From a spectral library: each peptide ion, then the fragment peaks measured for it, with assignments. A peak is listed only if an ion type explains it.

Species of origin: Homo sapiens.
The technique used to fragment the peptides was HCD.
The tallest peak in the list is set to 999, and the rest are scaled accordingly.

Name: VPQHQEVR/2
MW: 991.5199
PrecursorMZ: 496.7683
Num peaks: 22
110.0714 38 immonium H
169.1340 80 a2
175.1192 112 y1
197.1288 44 b2
198.1232 28 PQ-28 internal
226.1191 174 PQ internal
274.1869 258 y2
307.1781 29 b3-18
334.6770 74 y5^2
363.1759 18 PQH internal
389.7022 124 y6-18^2
390.1964 117 y6-17^2
398.7090 28 y6^2
403.2314 70 y3
438.2277 40 y7-18^2
438.7225 29 y7-17^2
447.2328 999 y7^2
531.2900 195 y4
620.2804 41 PQHQE internal
668.3474 559 y5
796.4026 227 y6
893.4612 129 y7
Assignment confidence: secure

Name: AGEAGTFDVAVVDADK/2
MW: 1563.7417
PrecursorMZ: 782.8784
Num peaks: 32
101.0710 232 a2
102.0554 360 immonium E
120.0807 231 immonium F
129.0657 516 b2
129.1022 144 y1-18
130.0860 145 y1-17
147.1128 215 y1
159.0765 64 GT internal
171.1120 73 VA internal
173.0923 55 EA-28 internal
187.0713 316 GE internal
201.0865 317 EA internal
230.1132 159 a3
258.1081 999 b3
262.1385 152 y2
286.1394 58 DVA internal
301.1505 54 a4
315.1300 54 GEAG internal
329.1443 247 b4
333.1761 202 y3
385.2087 77 DVAV internal
448.2039 523 y4
469.2033 206 b6-18
547.2723 561 y5
609.8060 70 y12-18^2
645.3226 67 y13-18^2
646.3396 310 y6
717.3761 723 y7
816.4507 268 y8
931.4716 568 y9
1078.5394 631 y10
1236.6096 662 y12
Assignment confidence: secure

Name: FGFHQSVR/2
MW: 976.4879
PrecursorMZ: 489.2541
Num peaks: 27
110.0721 373 immonium H
120.0816 685 immonium F
158.0934 62 y1-17
175.1199 332 y1
177.1036 119 a2
205.0982 155 b2
257.1396 71 FH-28 internal
257.1639 23 y2-17
266.1251 97 HQ internal
274.1878 64 y2
285.1357 166 FH internal
313.6733 999 y5^2
334.1561 61 b3-18
342.1587 50 GFH internal
361.2206 340 y3
378.6957 41 y6-17^2
387.2078 180 y6^2
407.2042 52 y7-17^2
413.1951 23 FHQ internal
415.7194 253 y7^2
471.2717 150 y4-18
472.2567 125 y4-17
480.7418 44 precursor-17^2
617.2852 23 b5
626.3399 671 y5
773.4087 104 y6
830.4280 118 y7
Assignment confidence: secure

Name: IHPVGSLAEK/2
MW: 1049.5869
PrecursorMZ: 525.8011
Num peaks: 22
110.0718 199 immonium H
129.1025 69 y1-18
130.0868 24 y1-17
147.1127 51 y1
169.1335 43 PV-28 internal
197.1281 31 PV internal
223.1556 165 a2
251.1503 620 b2
254.1502 26 PVG internal
258.1450 32 y2-18
276.1544 28 y2
341.1818 44 PVGS internal
347.1917 41 y3
400.7302 41 y8^2
454.2661 28 PVGSL internal
460.2589 45 y9-18^2
469.2610 82 y9^2
587.3090 14 y6-17
604.3314 101 y6
703.3947 56 y7
782.4448 48 y8-18
800.4518 999 y8
Assignment confidence: secure

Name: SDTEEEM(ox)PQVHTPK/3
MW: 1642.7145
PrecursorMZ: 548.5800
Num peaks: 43
203.0663 433 b2
203.1024 174 TE-28 internal
213.0866 123 TE-18 internal
226.1187 108 PQ internal
226.1551 42 y2-18
231.0977 232 TE internal
239.1140 80 HT internal
241.0816 108 EE-18 internal
244.1651 389 y2
259.0922 119 EE internal
277.0846 92 EM(ox) internal
286.1024 88 b3-18
304.1138 108 b3
345.2130 208 y3
388.1151 187 EEM(ox)-18 internal
394.7214 40 y7-18^2
403.7284 321 y7^2
406.1286 91 EEM(ox) internal
415.1465 41 b4-18
464.2615 98 y4-18
477.2455 140 y8^2
481.2272 40 y12^3
482.2704 129 y4
489.1813 44 TEEE internal
532.7602 144 y9-18^2
541.7692 113 y9^2
542.5743 94 precursor-18^3
563.2944 97 PQVHT internal
574.2903 93 y10-64^2
581.3402 119 y5
597.2850 295 y10-18^2
606.2884 200 y10^2
661.8047 129 y11-18^2
670.8098 165 y11^2
673.2321 47 b6-18
689.3381 211 y12-64^2
721.3346 331 y12^2
788.4382 144 y7-18
806.4495 999 y7
820.2666 50 b7-18
953.4832 123 y8
1082.5287 79 y9
1211.5774 50 y10
Assignment confidence: secure

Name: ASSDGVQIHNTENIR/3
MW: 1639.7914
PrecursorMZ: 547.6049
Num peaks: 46
110.0717 142 immonium H
129.1024 85 GV-28 internal
131.0817 389 a2
141.0662 46 b2-18
147.0768 75 SS-28 internal
157.0608 113 SS-18 internal
157.0972 56 GV internal
159.0766 336 b2
175.0717 103 SS internal
175.1190 127 y1
203.0663 84 SD internal
228.0980 99 b3-18
228.1346 48 VQ internal
242.0768 106 SDG-18 internal
260.0878 160 SDG internal
272.1248 59 DGV internal
285.1557 152 GVQ internal
359.1576 74 SDGV internal
400.1854 77 DGVQ internal
402.2458 111 y3
433.7124 50 y7-17^2
442.2233 337 y7^2
498.7645 159 y8^2
531.2904 82 y4
553.7887 226 y9-18^2
554.2847 362 y9-17^2
562.7944 210 y9^2
612.3295 141 y10^2
632.3340 335 y5
640.8395 634 y11^2
689.3498 76 y12-18^2
689.8474 81 y12-18^2+i
698.3531 373 y12^2
729.3586 38 y6-17
732.8651 74 y13-18^2
733.3621 151 y13-17^2
741.8694 587 y13^2
746.3800 599 y6
776.3829 65 y14-18^2
776.8721 65 y14-17^2
785.3842 174 y14^2
866.4144 67 y7-17
883.4382 999 y7
996.5222 370 y8
1107.5518 49 y9-17
1124.5817 236 y9
Assignment confidence: secure